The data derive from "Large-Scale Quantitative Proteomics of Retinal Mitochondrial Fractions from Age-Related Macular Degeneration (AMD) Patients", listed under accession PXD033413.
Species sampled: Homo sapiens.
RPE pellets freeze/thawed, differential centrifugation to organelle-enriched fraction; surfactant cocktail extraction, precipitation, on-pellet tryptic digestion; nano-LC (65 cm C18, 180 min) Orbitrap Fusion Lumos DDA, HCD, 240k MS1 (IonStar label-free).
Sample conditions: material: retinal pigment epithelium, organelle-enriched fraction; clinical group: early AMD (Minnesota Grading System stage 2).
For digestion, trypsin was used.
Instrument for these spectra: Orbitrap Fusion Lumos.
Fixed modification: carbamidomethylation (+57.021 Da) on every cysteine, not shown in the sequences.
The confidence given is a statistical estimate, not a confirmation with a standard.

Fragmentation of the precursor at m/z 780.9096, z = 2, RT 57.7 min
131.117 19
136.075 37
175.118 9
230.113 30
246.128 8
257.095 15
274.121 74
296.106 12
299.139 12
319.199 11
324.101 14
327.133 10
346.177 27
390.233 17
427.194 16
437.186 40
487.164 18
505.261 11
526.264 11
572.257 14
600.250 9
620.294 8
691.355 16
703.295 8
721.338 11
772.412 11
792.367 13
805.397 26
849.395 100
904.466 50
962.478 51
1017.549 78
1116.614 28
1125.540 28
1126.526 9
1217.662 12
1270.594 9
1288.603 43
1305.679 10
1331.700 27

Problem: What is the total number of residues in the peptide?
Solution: Its length is 15 residues.

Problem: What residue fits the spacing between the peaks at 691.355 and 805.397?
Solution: Between the peaks lies a gap of 114.042, matching asparagine (N), for which the residue mass is 114.043.

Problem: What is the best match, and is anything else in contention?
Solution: TQNTVIVNGVAMASR
Probability correct: 0.99

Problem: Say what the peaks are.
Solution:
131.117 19 unknown
136.075 37 unknown
175.118 9 y1
230.113 30 b2
246.128 8 unknown
257.095 15 unknown
274.121 74 int(AMA)
296.106 12 unknown
299.139 12 unknown
319.199 11 unknown
324.101 14 unknown
327.133 10 b3-NH3
346.177 27 y7 2+
390.233 17 unknown
427.194 16 b4-H2O
437.186 40 unknown
487.164 18 unknown
505.261 11 unknown
526.264 11 b5-H2O
572.257 14 unknown
600.250 9 unknown
620.294 8 unknown
691.355 16 y7
703.295 8 unknown
721.338 11 unknown
772.412 11 unknown
792.367 13 unknown
805.397 26 y8
849.395 100 unknown
904.466 50 y9
962.478 51 unknown
1017.549 78 y10
1116.614 28 y11
1125.540 28 unknown
1126.526 9 unknown
1217.662 12 y12
1270.594 9 unknown
1288.603 43 unknown
1305.679 10 unknown
1331.700 27 y13

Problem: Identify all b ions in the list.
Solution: b2.